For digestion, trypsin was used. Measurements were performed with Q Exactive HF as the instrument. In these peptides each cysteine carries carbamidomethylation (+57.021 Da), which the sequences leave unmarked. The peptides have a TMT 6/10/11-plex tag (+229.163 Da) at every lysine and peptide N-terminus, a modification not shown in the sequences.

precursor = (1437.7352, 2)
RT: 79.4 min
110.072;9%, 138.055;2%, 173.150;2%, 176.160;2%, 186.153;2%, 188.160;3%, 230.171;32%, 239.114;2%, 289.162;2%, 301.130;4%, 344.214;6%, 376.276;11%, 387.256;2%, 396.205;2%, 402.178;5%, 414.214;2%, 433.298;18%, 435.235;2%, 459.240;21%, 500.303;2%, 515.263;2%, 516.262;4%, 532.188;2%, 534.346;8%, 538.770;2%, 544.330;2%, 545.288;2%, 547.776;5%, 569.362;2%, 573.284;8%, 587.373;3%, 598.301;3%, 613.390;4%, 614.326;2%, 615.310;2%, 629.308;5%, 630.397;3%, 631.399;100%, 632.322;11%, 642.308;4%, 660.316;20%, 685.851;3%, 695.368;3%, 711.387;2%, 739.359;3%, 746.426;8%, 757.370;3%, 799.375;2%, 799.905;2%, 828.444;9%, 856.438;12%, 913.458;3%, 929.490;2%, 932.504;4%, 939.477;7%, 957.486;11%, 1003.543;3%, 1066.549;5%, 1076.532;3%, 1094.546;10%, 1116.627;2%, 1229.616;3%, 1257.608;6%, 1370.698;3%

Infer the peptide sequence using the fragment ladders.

Charge 2+ and m/z 1437.7352 put the neutral mass of the precursor at 2873.456 Da.

y series, read from the C-terminus, beginning at water plus a proton (19.018):
y1 376.276: +357.258 = K(+229.16)
y2 433.298: +57.022 = G
y3 534.346: +101.048 = T
y4 631.399: +97.053 = P
y5 746.426: +115.027 = D
y6 932.504: +186.078 = W
y7 1003.543: +71.039 = A
y8 1116.627: +113.084 = L/I
The whole peptide (MH+) lies 1757.84 above the last y ion, matching an open gap

b ladder (N-terminus first), start = proton (1.007):
b1 344.214: +343.207 = N with the terminal +229.16
b2 459.240: +115.026 = D
b3 516.262: +57.022 = G
b4 573.284: +57.022 = G
b5 660.316: +87.032 = S
b6 757.370: +97.054 = P
b7 856.438: +99.068 = V
b8 957.486: +101.048 = T
b9 1094.546: +137.060 = H
b10 1257.608: +163.062 = Y
b11 1370.698: +113.090 = L/I

Joining the ladders at b 1370.698 and y 1116.627: 388.15 = an open gap

Putting the steps together: NDGGSPVTHYL[gap 388.15]LAWDPTGK. This is not a full sequence. Read L as L or I.

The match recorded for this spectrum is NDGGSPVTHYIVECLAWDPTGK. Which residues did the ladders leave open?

VEC(cam) weighs 388.142, for the gap of 388.15.
The peptide's calculated mass is 2873.442 Da.

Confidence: confident, 99%
Peaks accounted for:
110.07: immonium H
230.17: tag ion
239.11: internal TH
301.13: internal HY
344.21: b1
376.28: y1
402.18: internal THY
414.21: internal HYI
433.30: y2
435.24: internal PVTH
459.24: b2
515.26: internal THYI
516.26: b3
534.35: y3
545.29: a4
573.28: b4
598.30: internal PVTHY
613.39: y4-H2O
631.40: y4
632.32: a5
642.31: b5-H2O
660.32: b5
685.85: b11(2+)
711.39: internal PVTHYI
739.36: b6-H2O
746.43: y5
757.37: b6
799.91: b13(2+)
828.44: a7
856.44: b7
929.49: a8
932.50: y6
939.48: b8-H2O
957.49: b8
1003.54: y7
1066.55: a9
1076.53: b9-H2O
1094.55: b9
1116.63: y8
1229.62: a10
1257.61: b10
1370.70: b11